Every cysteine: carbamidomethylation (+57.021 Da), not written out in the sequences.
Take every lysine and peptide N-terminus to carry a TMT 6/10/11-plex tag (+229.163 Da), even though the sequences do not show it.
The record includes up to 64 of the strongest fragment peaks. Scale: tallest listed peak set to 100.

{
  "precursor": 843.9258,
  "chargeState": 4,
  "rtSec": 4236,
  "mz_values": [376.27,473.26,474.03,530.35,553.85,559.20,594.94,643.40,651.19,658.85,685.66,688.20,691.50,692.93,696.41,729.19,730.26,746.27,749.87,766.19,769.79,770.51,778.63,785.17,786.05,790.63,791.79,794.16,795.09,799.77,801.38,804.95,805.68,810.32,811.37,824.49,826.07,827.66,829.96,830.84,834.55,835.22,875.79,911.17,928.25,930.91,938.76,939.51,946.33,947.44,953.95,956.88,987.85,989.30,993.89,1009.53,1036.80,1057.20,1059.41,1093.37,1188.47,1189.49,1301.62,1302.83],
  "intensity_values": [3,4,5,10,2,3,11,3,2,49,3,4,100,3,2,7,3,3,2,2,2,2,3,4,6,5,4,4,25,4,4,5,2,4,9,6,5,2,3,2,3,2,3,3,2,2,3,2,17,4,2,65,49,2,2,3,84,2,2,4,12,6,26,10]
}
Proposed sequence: EAEEEELEIPPQYQAGGS(ph)GIHRPVAK [75%]; or EAEEEELEIPPQY(ph)QAGGSGIHRPVAK [20%]
From protein: RRP12-like protein (RRP12, Q5JTH9); Location: 1200-1225; Measured neutral mass: 3371.674 Da
Annotation (best match):
- 376.27: y1
- 643.40: y4
- 987.85: y16(2+)
- 1036.80: y17(2+)
- 691.50: y17(3+)
- 559.20: b3
- 688.20: b4
- 946.33: b6
- 1059.41: b7
- 530.35: b7(2+)
- 1188.47: b8
- 594.94: b8(2+)
- 1301.62: b9
- 658.85: y17-H3PO4(3+) or y16(3+)
- 947.44: b6 iso1
- 1189.49: b8 iso1

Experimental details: Origin (species): Homo sapiens. Sample details: strain: HEK293T; material: cells; extract: phosphopeptide enrichment (Fe-NTA); fraction: 4. The digestion used trypsin. Instrument = Orbitrap Fusion Lumos; fragmentation = CID. The fragment scans are low resolution (about ±0.5 m/z).